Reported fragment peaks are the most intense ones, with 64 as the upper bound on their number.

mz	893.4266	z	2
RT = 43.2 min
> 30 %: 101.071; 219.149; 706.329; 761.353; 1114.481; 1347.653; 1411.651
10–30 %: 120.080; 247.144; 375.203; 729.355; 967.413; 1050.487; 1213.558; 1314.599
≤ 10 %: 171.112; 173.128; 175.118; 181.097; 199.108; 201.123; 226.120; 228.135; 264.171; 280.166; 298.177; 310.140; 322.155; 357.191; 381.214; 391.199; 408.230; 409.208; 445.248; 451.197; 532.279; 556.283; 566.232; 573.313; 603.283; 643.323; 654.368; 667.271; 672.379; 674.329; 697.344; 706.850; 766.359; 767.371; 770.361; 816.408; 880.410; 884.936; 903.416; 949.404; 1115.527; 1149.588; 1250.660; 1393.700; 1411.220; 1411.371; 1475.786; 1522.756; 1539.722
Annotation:
ion	m/z
y(1)	175.118
y(2)	322.155
y(3)	451.197
y(4)	566.232
y(5)	667.271
y(8)	967.413
y(9)	1114.481
y(10)	1213.558
y(11)	1314.599
y(12)	1411.651
y(12)^2	706.329
y(13)	1539.722
y(13)^2	770.361
b(2)	247.144
b(3)	375.203
b(6)	672.379
y(8)-CH4SO	903.416
y(8)-H2O	949.404
y(9)-CH4SO	1050.487
y(12)-CH4SO	1347.653
y(12)-CH4SO^2	674.329
y(13)-H2O^2	761.353
b(3)-H2O	357.191
b(5)-NH3	556.283
b(6)-H2O	654.368
a(2)	219.149
internal PT-CO	171.112
internal TV-CO	173.128
internal PT-H2O	181.097
internal PT	199.108
internal TV	201.123
internal QP	226.120
internal VQ	228.135
internal PTV-H2O	280.166
internal PTV	298.177
internal PTVFS	532.279
imm Q	101.071
imm F	120.080
Peptide matches: {"FVQPTVFSNVTDEM[Oxidation]R": "99%"}
Formula: C78H120N20O26S
Explained intensity: 84%
Cleavages seen: 11 of 14
Protein: Aldehyde dehydrogenase 1A1 (ALDH1A1, P00352)
Species: Homo sapiens
Measured neutral mass: 1784.839 Da
Order not fixed by the main ion series: F1-V2, S8-V10

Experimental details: The biological material was derived from Homo sapiens. Fragmentation = HCD.